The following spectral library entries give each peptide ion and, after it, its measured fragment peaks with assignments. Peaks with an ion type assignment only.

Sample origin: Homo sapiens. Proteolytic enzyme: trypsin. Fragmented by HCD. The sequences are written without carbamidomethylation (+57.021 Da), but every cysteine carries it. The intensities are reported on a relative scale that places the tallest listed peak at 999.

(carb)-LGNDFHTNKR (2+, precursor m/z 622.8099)
129.10	392	a1
157.10	181	b1
175.12	681	y1
287.10	234	int GND
303.21	114	y2
319.18	150	y5-H2O++
328.18	287	y5++
392.71	117	y6-H2O++
401.72	276	y6++
417.26	253	y3
459.23	149	y7++
516.25	222	y8++
518.30	835	y4
527.24	110	b9-NH3++
535.76	170	b9++
536.25	224	y9-NH3++
544.76	736	y9++
614.30	217	precursor-NH3++
637.35	118	y5-H2O
655.36	999	y5
802.43	565	y6
917.46	331	y7
1031.50	155	y8
1071.49	144	y9-NH3
1088.52	343	y9
Confidence: 0.99